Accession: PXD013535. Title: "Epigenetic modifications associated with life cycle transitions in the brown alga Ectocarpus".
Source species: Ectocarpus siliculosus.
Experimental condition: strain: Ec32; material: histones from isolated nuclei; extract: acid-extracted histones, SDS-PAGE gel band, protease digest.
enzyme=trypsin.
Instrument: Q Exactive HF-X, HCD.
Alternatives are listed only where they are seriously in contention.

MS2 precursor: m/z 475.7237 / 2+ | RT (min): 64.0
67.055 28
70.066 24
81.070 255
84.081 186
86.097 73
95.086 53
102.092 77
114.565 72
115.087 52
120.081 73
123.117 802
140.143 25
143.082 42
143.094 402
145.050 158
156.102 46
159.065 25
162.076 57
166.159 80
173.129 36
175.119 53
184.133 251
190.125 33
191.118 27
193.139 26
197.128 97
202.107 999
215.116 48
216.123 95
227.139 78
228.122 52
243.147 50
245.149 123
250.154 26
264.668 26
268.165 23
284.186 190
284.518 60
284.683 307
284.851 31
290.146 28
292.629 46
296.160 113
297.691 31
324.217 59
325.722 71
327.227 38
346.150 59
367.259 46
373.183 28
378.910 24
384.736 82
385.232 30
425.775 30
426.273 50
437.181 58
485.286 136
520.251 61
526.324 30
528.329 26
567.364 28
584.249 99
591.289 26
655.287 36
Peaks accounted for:
175.119	y1
290.146	y2
437.181	y3
584.249	y4
292.629	y4^2
655.287	y5
296.160	b3
373.183	y3-CH4SO
520.251	y4-CH4SO
591.289	y5-CH4SO
197.128	a2
268.165	a3
86.097	imm L/I
120.081	imm F
Best hit: [Gln->pyro-Glu]-QIAAFM[Oxidation]DR, probability 0.90
Chemical formula: C41H63N11O13S | Calculated mass: 949.4328 Da | Error: +0.1 ppm | Bonds covered: 5 of 7 | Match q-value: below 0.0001 | Protein match: Serine hydroxymethyltransferase (SHMT2, D8LFD6) | Organism: Ectocarpus siliculosus | Precursor neutral mass: 949.433 Da